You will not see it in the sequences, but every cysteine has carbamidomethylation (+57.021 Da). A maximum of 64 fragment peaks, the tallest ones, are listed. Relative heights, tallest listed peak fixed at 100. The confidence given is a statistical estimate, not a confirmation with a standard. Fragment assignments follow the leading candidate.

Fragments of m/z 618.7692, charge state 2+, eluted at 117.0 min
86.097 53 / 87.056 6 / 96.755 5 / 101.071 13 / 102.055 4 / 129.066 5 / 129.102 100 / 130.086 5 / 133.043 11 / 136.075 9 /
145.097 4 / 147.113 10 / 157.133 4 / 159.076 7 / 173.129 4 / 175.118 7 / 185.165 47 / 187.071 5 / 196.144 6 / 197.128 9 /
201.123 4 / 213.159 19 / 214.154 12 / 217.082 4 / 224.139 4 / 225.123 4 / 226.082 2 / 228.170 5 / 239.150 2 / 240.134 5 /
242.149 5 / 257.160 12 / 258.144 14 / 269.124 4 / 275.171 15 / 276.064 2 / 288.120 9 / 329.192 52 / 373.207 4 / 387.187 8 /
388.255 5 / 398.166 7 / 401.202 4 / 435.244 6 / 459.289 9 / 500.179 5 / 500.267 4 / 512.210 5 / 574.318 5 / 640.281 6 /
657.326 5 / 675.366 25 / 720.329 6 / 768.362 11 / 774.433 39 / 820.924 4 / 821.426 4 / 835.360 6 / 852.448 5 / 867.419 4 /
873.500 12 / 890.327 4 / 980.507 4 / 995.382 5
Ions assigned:
86.097,immonium L/I
101.071,a(1)+
102.055,immonium E
133.043,immonium C(cam)
175.118,y(1)+
214.154,a(2)+
224.139,b(2)-H2O+
225.123,b(2)-NH3+
242.149,b(2)+
329.192,y(3)+
500.179,b(4)-NH3+
720.329,y(6)+
835.360,y(7)+
890.327,b(7)-H2O+
995.382,y(8)+
Assignment: QLCDFEDPGR [0.99]
Mass error: -0.2 ppm
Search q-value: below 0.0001
Protein match: MAM domain-containing protein (TRIADDRAFT_59475, B3S5U1)
Residues: 696-705
Order not shown by the fragments: Q1-L2, F5-D7, P8-G9
Another precursor seems to contribute: LVKPGNENQVVTDAIQK/3 at m/z 618.34, with y(1)+ 147.113, b(2)+ 213.159, y(2)+ 275.171, y(3)+ 388.255, y(4)+ 459.289, y(5)+ 574.318, y(6)+ 675.366, y(7)+ 774.433, y(8)+ 873.500

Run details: Biological source: Trichoplax sp. H2. Enzyme used for proteolysis: trypsin. Spectra from Q Exactive, fragmentation method HCD.